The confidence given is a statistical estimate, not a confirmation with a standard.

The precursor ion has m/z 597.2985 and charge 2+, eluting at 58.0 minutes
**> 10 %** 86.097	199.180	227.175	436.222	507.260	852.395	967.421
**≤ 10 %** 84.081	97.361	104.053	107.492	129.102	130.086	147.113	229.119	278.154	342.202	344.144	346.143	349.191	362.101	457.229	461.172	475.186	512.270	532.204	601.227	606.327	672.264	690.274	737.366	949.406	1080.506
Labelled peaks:
147.113,y1 +K
278.154,y2 +M
349.191,y3 +A
436.222,y4 +S
507.260,y5 +A
606.327,y6 +V
737.366,y7 +M
852.395,y8 +D
967.421,y9 +D
1080.506,y10 +I
227.175,b2 +LI
342.202,b3 +D
457.229,b4 +D
129.102,y1-H2O
130.086,y1-NH3
949.406,y9-H2O
199.180,a2
229.119,int(ID)
344.144,int(IDD)
346.143,int(DMV)
362.101,int(DDM)
461.172,int(DDMV)
475.186,int(IDDM)
84.081,imm K-NH3
86.097,imm L/I
104.053,imm M
Proposed peptides:
* LIDDMVASAMK - confident
Mods: none
Elemental formula: C50H88N12O17S2
Error: -0.6 ppm
Share of listed intensity explained: 95%
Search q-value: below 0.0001
Species: Paracoccus denitrificans

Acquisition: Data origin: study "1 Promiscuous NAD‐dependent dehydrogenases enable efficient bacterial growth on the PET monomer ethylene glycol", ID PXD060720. organism=Paracoccus denitrificans SD1. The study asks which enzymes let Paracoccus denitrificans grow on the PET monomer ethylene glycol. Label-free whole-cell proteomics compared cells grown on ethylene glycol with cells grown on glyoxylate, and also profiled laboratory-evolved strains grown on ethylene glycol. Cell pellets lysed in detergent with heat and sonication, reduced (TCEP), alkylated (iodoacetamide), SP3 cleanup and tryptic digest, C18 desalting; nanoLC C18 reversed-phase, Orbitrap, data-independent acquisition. The sample: material: cells. Proteins were subjected to digestion with trypsin. Measured on Orbitrap Exploris 480 (HCD).